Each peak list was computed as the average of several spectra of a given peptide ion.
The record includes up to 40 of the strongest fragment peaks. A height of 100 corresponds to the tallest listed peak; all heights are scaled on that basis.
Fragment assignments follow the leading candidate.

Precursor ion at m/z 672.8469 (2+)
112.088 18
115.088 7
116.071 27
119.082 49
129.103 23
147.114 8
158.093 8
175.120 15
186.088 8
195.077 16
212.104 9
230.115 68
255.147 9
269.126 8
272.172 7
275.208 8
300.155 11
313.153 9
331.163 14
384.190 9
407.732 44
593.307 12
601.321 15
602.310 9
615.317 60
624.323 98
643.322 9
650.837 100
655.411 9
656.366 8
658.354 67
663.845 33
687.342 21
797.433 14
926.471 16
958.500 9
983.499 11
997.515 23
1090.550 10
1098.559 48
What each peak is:
116.071	y1
272.172	y2
658.354	y6
407.732	y7^2
230.115	b2
331.163	b3
687.342	b6
615.317	b11^2
255.147	y2-17
797.433	y7-17
926.471	y8-17
997.515	y9-17
1098.559	y10-17
212.104	b2-18
313.153	b3-18
384.190	b4-18
663.845	p-18^2
112.088	imm. R-17
Top hit: TQTAERPSTTRP
Confidence in the match: 99%
Not ruled out: none close
Mods: none; Theoretical neutral mass: 1343.6793 Da; Explained intensity: 52%; Bond coverage: 6 of 11; Taxon: Escherichia coli

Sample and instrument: Sample species: Escherichia coli. Tandem mass spectra were obtained by HCD.